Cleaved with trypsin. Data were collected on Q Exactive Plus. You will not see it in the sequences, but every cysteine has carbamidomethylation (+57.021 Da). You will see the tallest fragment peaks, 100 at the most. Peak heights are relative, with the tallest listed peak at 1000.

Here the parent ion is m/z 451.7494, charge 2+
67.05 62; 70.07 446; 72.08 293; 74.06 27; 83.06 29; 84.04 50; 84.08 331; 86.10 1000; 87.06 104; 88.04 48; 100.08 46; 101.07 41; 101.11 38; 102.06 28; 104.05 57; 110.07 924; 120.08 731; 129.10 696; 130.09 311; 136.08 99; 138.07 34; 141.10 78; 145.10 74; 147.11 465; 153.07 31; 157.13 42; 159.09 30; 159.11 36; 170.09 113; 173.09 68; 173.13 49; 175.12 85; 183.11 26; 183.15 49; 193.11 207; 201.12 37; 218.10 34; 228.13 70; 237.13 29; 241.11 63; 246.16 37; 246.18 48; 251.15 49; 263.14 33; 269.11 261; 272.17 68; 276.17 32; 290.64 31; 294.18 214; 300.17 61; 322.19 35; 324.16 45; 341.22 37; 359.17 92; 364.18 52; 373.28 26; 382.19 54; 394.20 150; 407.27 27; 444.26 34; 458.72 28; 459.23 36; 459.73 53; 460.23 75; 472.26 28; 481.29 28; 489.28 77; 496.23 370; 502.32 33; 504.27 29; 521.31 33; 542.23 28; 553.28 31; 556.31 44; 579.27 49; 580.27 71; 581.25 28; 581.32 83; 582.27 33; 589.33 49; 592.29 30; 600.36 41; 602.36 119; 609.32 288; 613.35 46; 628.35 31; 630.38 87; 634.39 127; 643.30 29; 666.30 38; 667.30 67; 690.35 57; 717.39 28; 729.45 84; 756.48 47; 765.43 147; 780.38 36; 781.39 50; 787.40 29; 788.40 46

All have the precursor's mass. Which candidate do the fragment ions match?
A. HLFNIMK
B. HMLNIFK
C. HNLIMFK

HMLNIFK, labeled B. Ion types: b and y; matched: 3 for A, 10 for B and 4 for C.

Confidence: 0.99
Marked peaks:
ion	m/z
immonium K-NH3	84.08
immonium L/I	86.10
immonium N	87.06
immonium K	101.11
immonium M	104.05
immonium H	110.07
immonium F	120.08
y1-H2O	129.10
y1-NH3	130.09
y1	147.11
LN internal	228.13
a2	241.11
b2	269.11
y2-H2O	276.17
y2	294.18
LNI internal	341.22
MLN internal	359.17
b3-H2O	364.18
b3	382.19
y3	407.27
MLNI internal	472.26
b4	496.23
y4	521.31
a5	581.32
b5-NH3	592.29
b5	609.32
y5	634.39
y6	765.43